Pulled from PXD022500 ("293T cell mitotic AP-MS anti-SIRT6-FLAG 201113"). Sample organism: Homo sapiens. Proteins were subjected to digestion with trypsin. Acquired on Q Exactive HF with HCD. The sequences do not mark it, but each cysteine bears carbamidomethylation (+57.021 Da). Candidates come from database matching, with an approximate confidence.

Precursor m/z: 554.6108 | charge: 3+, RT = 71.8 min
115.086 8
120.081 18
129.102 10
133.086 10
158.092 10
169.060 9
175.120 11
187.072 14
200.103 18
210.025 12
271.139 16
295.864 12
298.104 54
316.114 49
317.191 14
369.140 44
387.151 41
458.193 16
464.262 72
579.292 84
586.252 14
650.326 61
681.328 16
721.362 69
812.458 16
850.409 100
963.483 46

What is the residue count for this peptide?
Peptide length = 16 residues.

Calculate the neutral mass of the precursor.
Computed: 1660.811 Da. Method: (m/z − 1.00728) × 3.

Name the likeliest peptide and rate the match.
[Acetyl]-GSEAAQLLEAADFAAR, probability 0.99

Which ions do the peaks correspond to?
  120.08 imm. F
  158.09 y1-NH3
  169.06 b2-H2O
  175.12 y1
  187.07 b2
  200.10 internal AQ
  271.14 internal AAQ
  298.10 b3-H2O
  316.11 b3
  317.19 y3
  369.14 b4-H2O
  387.15 b4
  458.19 b5
  464.26 y4
  579.29 y5
  586.25 b6
  650.33 y6
  681.33 b7-H2O
  721.36 y7
  850.41 y8
  963.48 y9